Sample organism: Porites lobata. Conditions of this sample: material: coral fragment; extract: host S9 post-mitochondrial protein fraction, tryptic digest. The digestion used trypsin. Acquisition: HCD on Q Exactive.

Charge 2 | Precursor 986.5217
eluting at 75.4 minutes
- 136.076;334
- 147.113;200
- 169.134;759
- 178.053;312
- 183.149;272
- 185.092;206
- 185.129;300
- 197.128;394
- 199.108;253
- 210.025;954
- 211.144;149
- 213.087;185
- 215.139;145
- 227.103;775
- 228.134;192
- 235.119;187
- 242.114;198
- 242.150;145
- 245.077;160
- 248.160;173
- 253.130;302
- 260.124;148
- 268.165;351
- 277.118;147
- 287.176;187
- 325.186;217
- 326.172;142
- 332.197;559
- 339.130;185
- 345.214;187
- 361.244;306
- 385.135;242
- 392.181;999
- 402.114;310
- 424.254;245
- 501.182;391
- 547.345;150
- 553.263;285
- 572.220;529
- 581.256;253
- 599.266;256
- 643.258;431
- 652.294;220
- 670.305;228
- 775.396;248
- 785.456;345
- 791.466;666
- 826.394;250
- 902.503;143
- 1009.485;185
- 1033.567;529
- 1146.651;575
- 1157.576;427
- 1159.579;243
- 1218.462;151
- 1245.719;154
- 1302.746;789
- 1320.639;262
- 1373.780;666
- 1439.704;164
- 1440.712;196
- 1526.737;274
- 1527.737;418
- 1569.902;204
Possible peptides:
#1 ETGDPVAGVINQPFSVLTK, probability 99%
Theoretical neutral mass: 1971.0313 Da | Precursor error: -1.2 ppm | Explained intensity: 38% | Cleavages seen: 11 of 18
Peak annotations:
147.113,y1
213.087,b2-H2O
228.134,int(VAG)
248.160,y2
260.124,a3
268.165,int(PVA)
325.186,int(PVAG)
361.244,y3
385.135,b4-H2O
424.254,int(PVAGV)
547.345,y5
581.256,b6-H2O
599.266,b6
652.294,b7-H2O
670.305,b7
785.456,y15^2
791.466,y7
826.394,b9
902.503,y8-NH3
1033.567,y9
1146.651,y10
1245.719,y11
1302.746,y12
1373.780,y13
1569.902,y15
Likely co-fragmented peptide: GIAELGIYPAVDPLDSTSR/2 at m/z 987.51, with b3 242.150, y7 775.396, y11 1157.576, y12 1320.639